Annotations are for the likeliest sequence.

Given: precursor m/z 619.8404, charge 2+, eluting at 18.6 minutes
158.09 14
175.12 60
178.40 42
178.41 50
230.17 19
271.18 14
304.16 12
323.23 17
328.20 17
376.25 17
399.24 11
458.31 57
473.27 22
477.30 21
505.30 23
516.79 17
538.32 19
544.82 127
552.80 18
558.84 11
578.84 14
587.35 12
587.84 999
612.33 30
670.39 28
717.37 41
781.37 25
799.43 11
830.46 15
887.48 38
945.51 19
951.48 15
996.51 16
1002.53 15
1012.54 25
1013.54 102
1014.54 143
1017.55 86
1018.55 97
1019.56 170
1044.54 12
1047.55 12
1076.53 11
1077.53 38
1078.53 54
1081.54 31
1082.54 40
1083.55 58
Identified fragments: 175.12: y(1); 458.31: y(4); 587.35: y(5); 376.25: b(1); 505.30: b(2); 781.37: b(4); 951.48: b(6); 158.09: y(1)-NH3; 271.18: y(2)-NH3; 328.20: y(3)-NH3; 670.39: y(6)-CH4SO; 799.43: y(7)-CH4SO; 717.37: b(4)-CH4SO; 830.46: b(5)-CH4SO; 887.48: b(6)-CH4SO; 477.30: a(2); 587.84: prec-CH4SO^2+
Match: (+304.21)-AEM(+15.99)ELGLR
ID confidence: 0.90
Modifications: a TMTpro tag on the N-terminus and oxidation on M3
Chemical formula: C46[13C]7H92N12[15N]2O17S
Precursor error: +0.1 ppm
Bond coverage: 6 of 7
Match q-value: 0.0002
Precursor neutral mass: 1237.666 Da
Stretches of unproven order: L5-G6

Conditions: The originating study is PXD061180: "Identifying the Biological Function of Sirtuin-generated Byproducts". Species: Homo sapiens. Sample details: strain: HCT116; material: cell lysate; extract: soluble fraction after 48-58 °C heat gradient; multiplexed treatments: water control, O-acetyl-ADP-ribose, ADP-ribose, nicotinamide, NAD, AMP (1 mM each). The protease used was trypsin. Spectra from Orbitrap Fusion Lumos, fragmentation method HCD.